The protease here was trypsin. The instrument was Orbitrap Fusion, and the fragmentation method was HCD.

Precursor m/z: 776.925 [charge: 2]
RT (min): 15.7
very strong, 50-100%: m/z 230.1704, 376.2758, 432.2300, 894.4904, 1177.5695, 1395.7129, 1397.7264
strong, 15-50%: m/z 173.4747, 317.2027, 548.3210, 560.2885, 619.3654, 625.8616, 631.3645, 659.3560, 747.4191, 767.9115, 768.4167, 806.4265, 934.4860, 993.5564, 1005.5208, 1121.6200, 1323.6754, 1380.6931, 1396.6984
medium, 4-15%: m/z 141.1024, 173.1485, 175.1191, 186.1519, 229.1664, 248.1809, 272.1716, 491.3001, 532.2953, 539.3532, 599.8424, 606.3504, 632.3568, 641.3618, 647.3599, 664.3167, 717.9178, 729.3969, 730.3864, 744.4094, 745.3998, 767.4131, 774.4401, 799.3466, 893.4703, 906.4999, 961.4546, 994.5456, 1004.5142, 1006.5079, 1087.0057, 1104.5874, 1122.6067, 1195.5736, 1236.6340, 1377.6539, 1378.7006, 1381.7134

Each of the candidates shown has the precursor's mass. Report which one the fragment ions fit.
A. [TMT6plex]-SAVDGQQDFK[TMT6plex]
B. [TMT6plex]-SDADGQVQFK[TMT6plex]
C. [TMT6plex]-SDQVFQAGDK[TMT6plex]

C fits best. Matching b and y ions: 6 for A, 6 for B and 17 for C.

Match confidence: near certain, 99%
Peak annotations:
230.17 cleaved tag
317.20 b1
376.28 y1
432.23 b2
491.30 y2
532.30 a3
548.32 y3
560.29 b3
619.37 y4
631.36 a4
659.36 b4
730.39 y5-NH3
747.42 y5
767.91 precursor-H2O^2
768.42 precursor-NH3^2
806.43 b5
894.49 y6
934.49 b6
993.56 y7
1005.52 b7
1104.59 y8-NH3
1121.62 y8
1177.57 b9
1236.63 y9